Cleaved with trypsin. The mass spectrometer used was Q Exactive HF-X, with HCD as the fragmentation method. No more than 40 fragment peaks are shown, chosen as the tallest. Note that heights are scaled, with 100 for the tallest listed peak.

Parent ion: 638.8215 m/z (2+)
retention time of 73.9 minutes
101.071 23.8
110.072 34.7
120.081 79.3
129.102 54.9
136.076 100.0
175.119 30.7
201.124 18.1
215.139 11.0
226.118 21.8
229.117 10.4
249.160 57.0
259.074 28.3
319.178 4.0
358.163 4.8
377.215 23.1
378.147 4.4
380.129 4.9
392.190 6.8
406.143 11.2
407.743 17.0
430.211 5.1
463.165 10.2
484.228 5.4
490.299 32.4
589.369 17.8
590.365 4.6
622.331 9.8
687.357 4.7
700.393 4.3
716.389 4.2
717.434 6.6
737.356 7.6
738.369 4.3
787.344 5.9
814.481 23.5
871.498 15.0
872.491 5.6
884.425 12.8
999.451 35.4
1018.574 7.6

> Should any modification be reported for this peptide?
Yes; cyclisation to pyroglutamate on the N-terminus and oxidation on M2.

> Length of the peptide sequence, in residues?
Peptide length = 11 residues.

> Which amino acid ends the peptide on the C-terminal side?
R = arginine.

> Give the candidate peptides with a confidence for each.
(-17.03)-QM(+15.99)FGPQVLTTR
Match confidence: 99%

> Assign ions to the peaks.
101.07 [imm. Q], 120.08 [imm. F], 175.12 [y1], 215.14 [internal LT], 226.12 [internal PQ], 259.07 [b2], 377.22 [y3], 378.15 [a3], 406.14 [b3], 407.74 [y7(2+)], 430.21 [internal FGPQ], 463.17 [b4], 490.30 [y4], 589.37 [y5], 700.39 [y6-NH3], 717.43 [y6], 787.34 [b7], 814.48 [y7], 871.50 [y8], 1018.57 [y9]

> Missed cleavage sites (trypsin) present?
Missed cleavages: none.

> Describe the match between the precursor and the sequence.
Theoretical m/z = 638.8214, thus error = +0.2 ppm.

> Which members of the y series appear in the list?
y1, y3, y4, y5, y6, y7, y8 and y9.